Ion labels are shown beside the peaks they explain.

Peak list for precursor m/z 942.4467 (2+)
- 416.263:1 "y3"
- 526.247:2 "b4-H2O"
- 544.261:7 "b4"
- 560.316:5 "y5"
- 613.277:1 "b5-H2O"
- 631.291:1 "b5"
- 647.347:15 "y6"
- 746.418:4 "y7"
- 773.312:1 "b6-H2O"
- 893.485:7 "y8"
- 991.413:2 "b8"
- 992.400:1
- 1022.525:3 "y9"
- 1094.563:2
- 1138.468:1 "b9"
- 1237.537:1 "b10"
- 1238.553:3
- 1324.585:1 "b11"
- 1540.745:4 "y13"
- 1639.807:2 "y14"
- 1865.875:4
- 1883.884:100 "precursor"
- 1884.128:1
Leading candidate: EDVK(lac)SC(cam)AEFVSGSQLR
Conf.: 90%
Modified residues: lactylation on K4 and carbamidomethylation on C6
Monoisotopic mass: 1882.8731 Da
Error: +3.1 ppm
Intensity explained: 93%
Bonds covered: 10 of 15
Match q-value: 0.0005
Source protein: ATP synthase peripheral stalk subunit d, mitochondrial (Atp5pd, Q9DCX2)
Protein positions: 96-111
Protein's organism: Mus musculus
Measured neutral mass: 1882.879 Da

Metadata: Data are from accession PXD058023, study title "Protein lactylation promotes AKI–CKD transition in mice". Sample source (organism): Mus musculus. Sample conditions: material: kidney. Enzymatic digestion was performed using trypsin. Spectra were acquired on timsTOF Pro. The software merged each recognised isotope cluster into one peak at charge 1.